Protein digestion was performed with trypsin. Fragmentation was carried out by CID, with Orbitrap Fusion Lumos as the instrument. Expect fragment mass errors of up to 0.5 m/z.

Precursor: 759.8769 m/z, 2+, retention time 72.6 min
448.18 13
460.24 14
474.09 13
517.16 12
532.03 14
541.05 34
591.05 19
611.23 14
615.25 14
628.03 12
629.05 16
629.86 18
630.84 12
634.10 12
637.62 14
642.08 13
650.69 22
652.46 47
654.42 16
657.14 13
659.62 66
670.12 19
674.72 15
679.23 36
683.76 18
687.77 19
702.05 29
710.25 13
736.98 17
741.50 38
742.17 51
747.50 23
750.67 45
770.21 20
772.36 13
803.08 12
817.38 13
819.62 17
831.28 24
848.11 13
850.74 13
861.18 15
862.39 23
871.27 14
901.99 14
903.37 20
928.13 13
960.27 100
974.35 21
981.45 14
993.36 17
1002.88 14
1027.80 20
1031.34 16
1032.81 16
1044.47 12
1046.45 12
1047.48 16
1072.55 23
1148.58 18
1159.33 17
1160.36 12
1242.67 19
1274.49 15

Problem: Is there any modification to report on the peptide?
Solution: None.

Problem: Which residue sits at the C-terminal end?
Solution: Arginine, written R.

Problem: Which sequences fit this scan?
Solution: MLNTVEEGLEDIR
Posterior probability: 99%

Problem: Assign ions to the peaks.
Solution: b4 (460.24), y4 (532.03), b5-H2O (541.05), b6-H2O (670.12), y6 (702.05), p-H2O^2+ (750.67), b7 (817.38), y7 (831.28), y8 (960.27), y11 (1274.49)

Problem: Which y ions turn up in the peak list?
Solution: y4, y6, y7, y8 and y11.

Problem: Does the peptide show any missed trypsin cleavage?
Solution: No missed sites.